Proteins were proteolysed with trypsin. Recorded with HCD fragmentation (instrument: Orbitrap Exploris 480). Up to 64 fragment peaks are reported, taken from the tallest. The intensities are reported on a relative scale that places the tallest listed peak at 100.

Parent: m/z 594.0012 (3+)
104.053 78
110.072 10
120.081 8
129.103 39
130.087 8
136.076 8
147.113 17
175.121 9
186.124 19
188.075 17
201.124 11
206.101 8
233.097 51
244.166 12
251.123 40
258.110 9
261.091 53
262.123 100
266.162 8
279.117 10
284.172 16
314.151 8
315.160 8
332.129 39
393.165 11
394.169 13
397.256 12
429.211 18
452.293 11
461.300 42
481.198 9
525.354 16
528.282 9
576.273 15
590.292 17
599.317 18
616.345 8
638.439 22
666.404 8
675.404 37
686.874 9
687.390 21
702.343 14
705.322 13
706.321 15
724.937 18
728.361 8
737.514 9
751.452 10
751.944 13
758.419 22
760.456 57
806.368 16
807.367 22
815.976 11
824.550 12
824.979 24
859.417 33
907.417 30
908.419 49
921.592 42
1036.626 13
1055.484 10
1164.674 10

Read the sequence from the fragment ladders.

The precursor's neutral mass is 1778.982 Da, given m/z 594.0012 and charge 3+.

y ladder, read from the C-terminal end, beginning with water plus a proton (19.018):
y1 147.113: +128.095 = K
y2 284.172: +137.059 = H
y3 397.256: +113.084 = L/I
y4 525.354: +128.098 = K
y5 638.439: +113.085 = L/I
y6 737.514: +99.075 = V
y7 824.550: +87.036 = S
y8 921.592: +97.042 = P
y9 1036.626: +115.034 = D
y10 1164.674: +128.048 = Q
End of the y ladder to MH+: 615.32 = residues not identified by this step

For the b series, read from the N-terminus and start from a proton (1.007):
b2 261.091: +260.084 = a gap that may be E + M (this step gives no order)
b3 332.129: +71.038 = A

Given the precursor mass, the b ion at 332.129 and the y ion at 1164.674 break bonds that are 284.19 apart: a gap that may be K + R (this step gives no order)

These singly charged ions give only part of the sequence: [gap 260.084]A[gap 284.19]QDPSVLKLHK. Read L as L or I.

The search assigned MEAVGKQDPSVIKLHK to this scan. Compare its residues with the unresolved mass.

The gap of 260.084 is ME, calculated 260.083.
The gap of 284.19 is VGK, calculated 284.185.
The peptide's calculated mass is 1778.971 Da.

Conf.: 0.99
Explained peaks: y1 (147.113), y2 (284.172), y3 (397.256), y4 (525.354), y5 (638.439), y6 (737.514), y7 (824.550), y8 (921.592), y8++ (461.300), y9 (1036.626), y10 (1164.674), y12++ (675.404), y13++ (724.937), y14++ (760.456), y15++ (824.979), b2 (261.091), b3 (332.129), y1-H2O (129.103), y1-NH3 (130.087), y2-H2O (266.162), y8-H2O++ (452.293), y12-H2O++ (666.404), y14-H2O++ (751.452), y14-NH3++ (751.944), y15-H2O++ (815.976), a2 (233.097), int GK (186.124), int GKQD (429.211), imm. M (104.053), imm. H (110.072)